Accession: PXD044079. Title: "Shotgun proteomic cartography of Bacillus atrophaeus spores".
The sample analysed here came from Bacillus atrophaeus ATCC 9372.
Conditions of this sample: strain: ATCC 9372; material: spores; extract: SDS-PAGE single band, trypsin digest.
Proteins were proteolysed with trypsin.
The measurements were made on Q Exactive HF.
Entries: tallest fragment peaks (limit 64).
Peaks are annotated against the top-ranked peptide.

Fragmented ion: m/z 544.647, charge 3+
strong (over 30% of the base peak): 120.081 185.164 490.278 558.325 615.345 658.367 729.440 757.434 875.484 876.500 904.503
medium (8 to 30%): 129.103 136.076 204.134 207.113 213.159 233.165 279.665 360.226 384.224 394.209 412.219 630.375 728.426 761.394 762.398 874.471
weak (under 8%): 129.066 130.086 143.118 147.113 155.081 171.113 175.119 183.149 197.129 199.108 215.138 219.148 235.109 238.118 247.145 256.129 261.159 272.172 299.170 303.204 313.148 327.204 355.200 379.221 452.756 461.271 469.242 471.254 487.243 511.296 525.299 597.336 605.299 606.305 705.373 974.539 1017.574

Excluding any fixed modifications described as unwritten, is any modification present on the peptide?
Negative.

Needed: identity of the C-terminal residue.
That is lysine (K).

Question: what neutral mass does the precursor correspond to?
1630.919 Da. Working: subtract the proton mass 1.00728 from the m/z, then multiply by 3.

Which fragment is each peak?
mz,ion
147.113,y1 +K
204.134,y2 +G
303.204,y3 +V
360.226,y4 +G
461.271,y5 +T
558.325,y6 +P
279.665,y6 2+
615.345,y7 +G
728.426,y8 +L
511.296,b5
658.367,b6 +F
757.434,b7 +V
379.221,b7 2+
904.503,b8 +F
452.756,b8 2+
129.103,y1-H2O
130.086,y1-NH3
597.336,y7-H2O
299.170,y7-H2O 2+
175.119,b3-H2O 2+
247.145,b5-H2O 2+
630.375,a6
729.440,a7
143.118,IG-CO internal
155.081,GP internal
171.113,IG internal
199.108,PT internal
207.113,SF-CO internal
233.165,FL-CO internal
235.109,SF internal
238.118,GPT-H2O internal
256.129,GPT internal
261.159,FL internal
313.148,GPTG internal
355.200,PIGS internal
394.209,FVF internal
412.219,PTGVG internal
120.081,imm F

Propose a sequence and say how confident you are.
RPIGSFVFLGPTGVGK (confident, 99%)

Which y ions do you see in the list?
y1, y2, y3, y4, y5, y6, y7 and y8.

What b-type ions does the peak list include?
b5, b6, b7 and b8.

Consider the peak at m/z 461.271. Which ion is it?
Assignment for m/z 461.271: y5, i.e. the last 5 residues (TGVGK), charge 1+.